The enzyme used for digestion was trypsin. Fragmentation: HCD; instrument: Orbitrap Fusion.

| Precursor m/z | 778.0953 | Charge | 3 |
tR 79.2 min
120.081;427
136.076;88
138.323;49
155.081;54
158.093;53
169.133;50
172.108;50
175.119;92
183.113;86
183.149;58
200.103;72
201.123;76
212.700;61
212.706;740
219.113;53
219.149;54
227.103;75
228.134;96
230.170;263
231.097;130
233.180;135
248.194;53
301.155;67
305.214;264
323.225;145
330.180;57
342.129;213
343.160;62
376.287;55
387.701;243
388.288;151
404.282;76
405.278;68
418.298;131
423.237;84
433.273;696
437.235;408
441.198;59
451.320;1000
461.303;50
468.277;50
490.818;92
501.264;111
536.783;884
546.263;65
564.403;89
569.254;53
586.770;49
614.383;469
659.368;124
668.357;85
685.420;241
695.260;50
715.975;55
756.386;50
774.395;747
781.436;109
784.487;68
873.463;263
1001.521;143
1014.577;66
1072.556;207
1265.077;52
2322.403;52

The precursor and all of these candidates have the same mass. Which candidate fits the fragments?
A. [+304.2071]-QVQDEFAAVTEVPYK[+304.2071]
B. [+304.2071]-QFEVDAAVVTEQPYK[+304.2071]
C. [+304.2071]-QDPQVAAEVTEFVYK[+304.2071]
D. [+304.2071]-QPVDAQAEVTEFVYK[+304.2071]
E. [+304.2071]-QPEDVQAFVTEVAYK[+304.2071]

Select E ([+304.2071]-QPEDVQAFVTEVAYK[+304.2071]). How many b and y ions match? 3 for A, 3 for B, 3 for C, 3 for D and 11 for E.

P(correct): 0.99
Labelled peaks: 120.081 = imm. F, 136.076 = imm. Y, 172.108 = internal QA-28, 183.113 = internal VT-18, 200.103 = internal QA, 201.123 = internal VT, 219.113 = internal AF, 227.103 = internal PE, 228.134 = internal VQ, 231.097 = internal TE, 305.214 = intact tag, 342.129 = internal PED, 343.160 = internal DVQ, 405.278 = a1, 433.273 = b1, 441.198 = internal PEDV, 451.320 = y1, 569.254 = internal PEDVQ, 614.383 = y2, 659.368 = b3, 685.420 = y3, 756.386 = b4-18, 774.395 = b4, 784.487 = y4, 873.463 = b5, 1001.521 = b6, 1014.577 = y6, 1072.556 = b7